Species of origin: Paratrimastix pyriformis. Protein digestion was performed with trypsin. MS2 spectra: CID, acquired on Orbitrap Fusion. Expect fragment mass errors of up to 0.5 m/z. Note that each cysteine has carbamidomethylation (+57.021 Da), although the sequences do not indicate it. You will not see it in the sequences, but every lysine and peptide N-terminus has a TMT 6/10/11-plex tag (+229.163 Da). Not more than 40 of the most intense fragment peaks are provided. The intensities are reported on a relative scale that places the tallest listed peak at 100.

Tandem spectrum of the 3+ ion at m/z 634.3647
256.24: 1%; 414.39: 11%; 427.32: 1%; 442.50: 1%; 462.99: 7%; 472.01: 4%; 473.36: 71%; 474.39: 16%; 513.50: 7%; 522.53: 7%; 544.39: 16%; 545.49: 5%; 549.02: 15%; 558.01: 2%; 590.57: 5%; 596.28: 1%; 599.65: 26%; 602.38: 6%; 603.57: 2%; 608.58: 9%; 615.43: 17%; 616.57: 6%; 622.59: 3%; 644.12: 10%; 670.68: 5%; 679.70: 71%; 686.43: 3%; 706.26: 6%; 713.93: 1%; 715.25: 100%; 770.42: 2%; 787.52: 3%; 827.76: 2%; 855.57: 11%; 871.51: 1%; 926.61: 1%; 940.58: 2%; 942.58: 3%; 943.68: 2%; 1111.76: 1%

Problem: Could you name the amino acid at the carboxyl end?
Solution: That is lysine (K).

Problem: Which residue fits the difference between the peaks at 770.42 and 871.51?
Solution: It works out to 101.09, which fits threonine (T) (residue mass 101.05).

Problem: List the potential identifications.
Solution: ETAAPATATATAAAPK
ID confidence: 0.99
Close rivals: none

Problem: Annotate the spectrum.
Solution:
462.99 → b8-H2O 2+
473.36 → y2
474.39 → y2 13C
522.53 → b9 2+
544.39 → y3
545.49 → y3 13C
549.02 → b10-H2O 2+
599.65 → b11-H2O 2+
602.38 → b4
603.57 → b4 13C
608.58 → b11 2+
615.43 → y4
616.57 → y4 13C
644.12 → b12 2+
679.70 → b13 2+
686.43 → y5
715.25 → b14 2+
770.42 → b6
787.52 → y6
871.51 → b7
942.58 → b8
943.68 → b8 13C

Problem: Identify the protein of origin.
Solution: Ribosomal protein L1 (PAPYR_10299, A0ABQ8UA40), residues 329 to 344.

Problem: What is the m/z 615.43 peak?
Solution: You are looking at y4 at m/z 615.43, which corresponds to the last 4 residues (AAPK), charge 1+.